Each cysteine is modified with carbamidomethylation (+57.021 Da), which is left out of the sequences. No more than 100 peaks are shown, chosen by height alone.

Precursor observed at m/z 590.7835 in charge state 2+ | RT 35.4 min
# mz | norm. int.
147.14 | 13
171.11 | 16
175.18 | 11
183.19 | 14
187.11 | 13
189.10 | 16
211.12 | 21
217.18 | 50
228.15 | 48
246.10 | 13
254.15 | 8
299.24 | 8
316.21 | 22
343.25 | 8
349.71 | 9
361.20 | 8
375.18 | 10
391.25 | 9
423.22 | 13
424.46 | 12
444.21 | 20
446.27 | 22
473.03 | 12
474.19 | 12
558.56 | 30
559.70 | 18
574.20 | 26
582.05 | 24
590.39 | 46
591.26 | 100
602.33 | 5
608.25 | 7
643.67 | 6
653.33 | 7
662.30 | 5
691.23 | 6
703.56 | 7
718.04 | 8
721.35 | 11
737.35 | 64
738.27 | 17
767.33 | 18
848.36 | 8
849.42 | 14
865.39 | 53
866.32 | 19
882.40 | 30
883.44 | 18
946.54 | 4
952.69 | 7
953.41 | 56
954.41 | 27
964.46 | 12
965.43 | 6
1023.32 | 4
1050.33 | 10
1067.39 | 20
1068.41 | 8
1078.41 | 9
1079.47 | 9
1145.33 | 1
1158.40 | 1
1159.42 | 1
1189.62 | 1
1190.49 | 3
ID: LNADNTEFTR
P(correct): 99%
PTMs: none; Monoisotopic mass: 1179.5520 Da; Mass error: +0.4 ppm; Cleavages seen: 7 of 9; Protein match: RRP12-like protein (rrp12, Q4KMF4); Position in protein: 738-747; Protein's organism: Danio rerio; Observed mass: 1179.552 Da
Annotated peaks:
- y1, 175.18
- y3, 423.22
- y5, 653.33
- y6, 767.33
- y7, 882.40
- y8, 953.41
- y9, 1067.39
- b2, 228.15
- b3, 299.24
- y7-NH3, 865.39
- b2-NH3, 211.12
- parent-H2O++, 582.05
- y7-NH3 iso1, 866.32
- y7 iso1, 883.44
- y8 iso1, 954.41
- y9 iso1, 1068.41

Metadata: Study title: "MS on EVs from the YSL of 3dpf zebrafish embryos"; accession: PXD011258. The sample under study is from Danio rerio. Experimental condition: material: extracellular vesicles. Digestion protease: trypsin. Setup: LTQ Orbitrap, HCD. MS2 resolution: low (0.5 m/z tolerance).